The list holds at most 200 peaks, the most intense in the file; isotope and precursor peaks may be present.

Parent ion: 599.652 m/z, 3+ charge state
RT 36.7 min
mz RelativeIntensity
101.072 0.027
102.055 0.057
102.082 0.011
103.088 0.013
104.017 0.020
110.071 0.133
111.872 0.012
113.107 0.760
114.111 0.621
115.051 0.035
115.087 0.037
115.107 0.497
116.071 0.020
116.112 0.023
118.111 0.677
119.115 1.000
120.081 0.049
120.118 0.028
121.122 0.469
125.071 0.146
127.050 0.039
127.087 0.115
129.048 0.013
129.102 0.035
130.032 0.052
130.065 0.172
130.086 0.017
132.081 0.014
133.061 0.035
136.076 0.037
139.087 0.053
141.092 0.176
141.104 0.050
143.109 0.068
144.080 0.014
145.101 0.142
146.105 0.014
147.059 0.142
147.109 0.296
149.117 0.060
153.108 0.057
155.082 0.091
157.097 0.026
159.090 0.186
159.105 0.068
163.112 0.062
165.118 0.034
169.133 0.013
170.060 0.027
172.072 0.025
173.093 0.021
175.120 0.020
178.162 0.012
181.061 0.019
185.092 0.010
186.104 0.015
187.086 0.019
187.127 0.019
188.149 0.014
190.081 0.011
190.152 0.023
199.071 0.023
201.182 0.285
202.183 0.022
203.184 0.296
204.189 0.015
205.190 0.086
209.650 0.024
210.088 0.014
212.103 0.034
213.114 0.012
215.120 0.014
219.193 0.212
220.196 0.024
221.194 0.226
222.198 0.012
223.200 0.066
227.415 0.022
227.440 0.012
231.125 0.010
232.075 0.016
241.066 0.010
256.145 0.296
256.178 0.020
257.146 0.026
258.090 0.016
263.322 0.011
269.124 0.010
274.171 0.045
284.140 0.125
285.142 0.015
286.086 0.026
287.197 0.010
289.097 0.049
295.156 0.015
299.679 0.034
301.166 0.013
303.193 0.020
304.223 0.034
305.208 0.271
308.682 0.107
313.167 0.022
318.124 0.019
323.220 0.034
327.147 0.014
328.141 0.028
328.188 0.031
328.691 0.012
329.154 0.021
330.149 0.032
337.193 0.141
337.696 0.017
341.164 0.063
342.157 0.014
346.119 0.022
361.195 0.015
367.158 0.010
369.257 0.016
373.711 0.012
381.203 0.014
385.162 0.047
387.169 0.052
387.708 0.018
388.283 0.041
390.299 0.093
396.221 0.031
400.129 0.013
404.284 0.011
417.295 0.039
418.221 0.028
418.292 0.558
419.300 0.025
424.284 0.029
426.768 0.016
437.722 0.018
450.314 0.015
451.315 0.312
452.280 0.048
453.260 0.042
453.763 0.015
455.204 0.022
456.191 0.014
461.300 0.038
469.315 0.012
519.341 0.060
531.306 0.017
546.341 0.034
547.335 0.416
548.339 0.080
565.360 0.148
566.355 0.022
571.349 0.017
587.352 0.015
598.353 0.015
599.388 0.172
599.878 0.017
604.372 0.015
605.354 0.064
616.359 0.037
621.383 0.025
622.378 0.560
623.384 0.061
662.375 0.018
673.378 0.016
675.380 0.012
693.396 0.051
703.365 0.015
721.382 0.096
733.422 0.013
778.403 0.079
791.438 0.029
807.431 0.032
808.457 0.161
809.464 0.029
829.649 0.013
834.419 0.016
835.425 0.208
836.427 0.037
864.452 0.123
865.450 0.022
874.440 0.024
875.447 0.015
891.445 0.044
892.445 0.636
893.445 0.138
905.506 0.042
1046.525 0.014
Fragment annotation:
  451.315 y(1) +K(+304.21)
  565.360 y(2) +N
  622.378 y(3) +G
  808.457 y(4) +W
  905.506 y(5) +P
  453.260 y(5)^2
  418.292 b(1) +(+304.21)-L
  547.335 b(2) +E
  721.382 b(3) +C(+71.04)
  778.403 b(4) +G
  835.425 b(5) +G
  892.445 b(6) +G
  604.372 y(3)-H2O
  605.354 y(3)-NH3
  791.438 y(4)-NH3
  396.221 y(4)-NH3^2
  703.365 b(3)-H2O
  874.440 b(6)-H2O
  390.299 a(1)
  519.341 a(2)
  807.431 a(5)
  864.452 a(6)
  172.072 int GGG
  212.103 int GGP
  269.124 int GGGP
  289.097 int C(+71.04)GG
  455.204 int PWGN
  102.055 immonium E
  159.090 immonium W
  305.208 intact tag
  113.107 tag reporter
  114.111 tag reporter
  115.107 tag reporter
  116.112 tag reporter
  118.111 tag reporter
  119.115 tag reporter
  120.118 tag reporter
  121.122 tag reporter
  453.763 y(5)^2 isotope
  548.339 b(2) isotope
  623.384 y(3) isotope
  809.464 y(4) isotope
  836.427 b(5) isotope
  865.450 a(6) isotope
  875.447 b(6)-H2O isotope
  893.445 b(6) isotope
Peptide matches:
1. (+304.21)-LEC(+71.04)GGGPWGNK(+304.21) | good
Modified residues: an iTRAQ 8-plex tag on the N-terminus, propionamide on C3 and an iTRAQ 8-plex tag on K11
Intensity explained: 58%
Cleavages seen: 10 of 10
Order taken from the database: none

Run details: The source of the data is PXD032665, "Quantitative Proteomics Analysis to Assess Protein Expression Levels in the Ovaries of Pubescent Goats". Taxonomy: Capra hircus. Sample details: strain: Anhui white goat; material: ovary; itraq mix: prepubertal and pubertal ovaries. Cleaved with trypsin. These spectra were measured on Q Exactive HF.